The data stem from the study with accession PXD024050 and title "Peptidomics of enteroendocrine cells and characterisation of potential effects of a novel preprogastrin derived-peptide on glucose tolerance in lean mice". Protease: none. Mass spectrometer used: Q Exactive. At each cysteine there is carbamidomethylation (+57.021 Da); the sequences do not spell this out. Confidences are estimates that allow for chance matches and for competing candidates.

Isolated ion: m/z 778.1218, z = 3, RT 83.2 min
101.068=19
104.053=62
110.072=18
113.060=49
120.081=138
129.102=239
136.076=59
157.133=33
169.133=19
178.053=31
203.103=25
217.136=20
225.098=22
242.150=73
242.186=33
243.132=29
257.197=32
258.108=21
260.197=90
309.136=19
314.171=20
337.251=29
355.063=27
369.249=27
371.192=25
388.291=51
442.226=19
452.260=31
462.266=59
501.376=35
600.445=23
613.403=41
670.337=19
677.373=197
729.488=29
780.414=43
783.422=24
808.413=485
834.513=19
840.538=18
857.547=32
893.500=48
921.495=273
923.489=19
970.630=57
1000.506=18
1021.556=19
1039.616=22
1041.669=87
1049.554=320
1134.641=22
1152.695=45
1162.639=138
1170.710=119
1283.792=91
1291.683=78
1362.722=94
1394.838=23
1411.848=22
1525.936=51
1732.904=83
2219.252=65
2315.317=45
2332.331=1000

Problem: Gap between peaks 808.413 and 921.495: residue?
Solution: The two peaks differ by 113.082; this matches leucine or isoleucine (L/I), residue mass 113.084.

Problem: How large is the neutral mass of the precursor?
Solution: A neutral mass of 2331.344 Da follows from (m/z − 1.00728) × 3.

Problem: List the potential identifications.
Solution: {"[Gln->pyro-Glu]-QLRAPGAMLQIEALQEVLKKL": "confident, 99%"}

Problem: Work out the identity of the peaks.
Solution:
| m/z | ion |
|---|---|
| 104.05 | immonium M |
| 242.15 | int. LQ |
| 242.19 | y2-18 |
| 243.13 | int. IE |
| 257.20 | int. KK |
| 258.11 | int. QE |
| 260.20 | y2 |
| 314.17 | int. IEA |
| 371.19 | int. QIE |
| 388.29 | y3 |
| 452.26 | b4 |
| 501.38 | y4 |
| 600.45 | y5 |
| 677.37 | b7 |
| 729.49 | y6 |
| 780.41 | a8 |
| 808.41 | b8 |
| 857.55 | y7 |
| 893.50 | a9 |
| 921.50 | b9 |
| 970.63 | y8 |
| 1021.56 | a10 |
| 1041.67 | y9 |
| 1049.55 | b10 |
| 1134.64 | a11 |
| 1152.70 | y10-18 |
| 1162.64 | b11 |
| 1170.71 | y10 |
| 1283.79 | y11 |
| 1291.68 | b12 |
| 1362.72 | b13 |
| 1411.85 | y12 |
| 1732.90 | b16 |
| 2332.33 | parent |

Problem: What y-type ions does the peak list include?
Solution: y2, y3, y4, y5, y6, y7, y8, y9, y10, y11 and y12.

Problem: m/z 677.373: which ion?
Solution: The ion observed at m/z 677.373 is b7. It represents the first 7 residues (QLRAPGA), charge 1+.